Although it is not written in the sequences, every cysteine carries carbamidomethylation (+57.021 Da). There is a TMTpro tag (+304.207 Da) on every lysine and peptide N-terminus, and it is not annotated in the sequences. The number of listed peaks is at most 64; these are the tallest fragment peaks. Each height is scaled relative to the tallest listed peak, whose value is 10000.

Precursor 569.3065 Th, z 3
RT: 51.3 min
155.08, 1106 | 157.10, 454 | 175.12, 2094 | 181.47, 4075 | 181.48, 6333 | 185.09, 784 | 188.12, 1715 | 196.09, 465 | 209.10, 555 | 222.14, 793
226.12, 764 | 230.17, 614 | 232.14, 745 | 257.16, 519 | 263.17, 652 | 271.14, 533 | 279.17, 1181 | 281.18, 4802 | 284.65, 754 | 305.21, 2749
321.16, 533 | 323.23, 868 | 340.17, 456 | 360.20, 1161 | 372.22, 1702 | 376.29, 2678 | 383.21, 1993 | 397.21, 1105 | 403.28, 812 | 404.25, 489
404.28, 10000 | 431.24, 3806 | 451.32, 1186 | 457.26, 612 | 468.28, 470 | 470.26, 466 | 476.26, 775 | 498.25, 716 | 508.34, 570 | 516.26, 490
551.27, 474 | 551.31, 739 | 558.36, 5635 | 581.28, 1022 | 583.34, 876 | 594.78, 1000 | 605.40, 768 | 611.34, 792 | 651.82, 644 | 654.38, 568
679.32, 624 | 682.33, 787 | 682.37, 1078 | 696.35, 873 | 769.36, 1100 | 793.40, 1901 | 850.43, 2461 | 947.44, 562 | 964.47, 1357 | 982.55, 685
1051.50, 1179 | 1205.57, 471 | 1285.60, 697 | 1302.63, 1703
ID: VPGPSNGPQHAQGR
Assignment confidence: 99%
Close rivals: none
Modifications: only the fixed ones | Chemical formula: C66[13C]7H117N23[15N]2O22 | Calculated mass: 1704.8981 Da | Error: -0.2 ppm | Matched intensity: 54% | Bond coverage: 13 of 13 | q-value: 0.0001 | Order not shown by the fragments: none
Peak annotations: {"int. PG": 155.08, "int. PS-CO": 157.10, "y1+": 175.12, "int. PS": 185.09, "int. HA": 209.10, "int. PQ": 226.12, "y2+": 232.14, "y5++": 284.65, "intact tag": 305.21, "y6-NH3++": 340.17, "y3+": 360.20, "a1+": 376.29, "y7++": 397.21, "b1+": 404.28, "y4+": 431.24, "y5-NH3+": 551.27, "b3+": 558.36, "y12-NH3++": 594.78, "y13++": 651.82, "y6-NH3+": 679.32, "y6+": 696.35, "y7+": 793.40, "y8+": 850.43, "y9-NH3+": 947.44, "y9+": 964.47, "y10+": 1051.50, "y12+": 1205.57, "y13-NH3+": 1285.60, "y13+": 1302.63}

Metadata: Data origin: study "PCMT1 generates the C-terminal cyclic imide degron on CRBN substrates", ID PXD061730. The study's record names Homo sapiens and Mus musculus. The sample: run type: fraction series; material: hippocampus; tmt channels: wild type and Crbn knockout mice (4 each); fraction: 7. Proteins were cut into peptides with trypsin. These are HCD spectra acquired on Orbitrap Eclipse.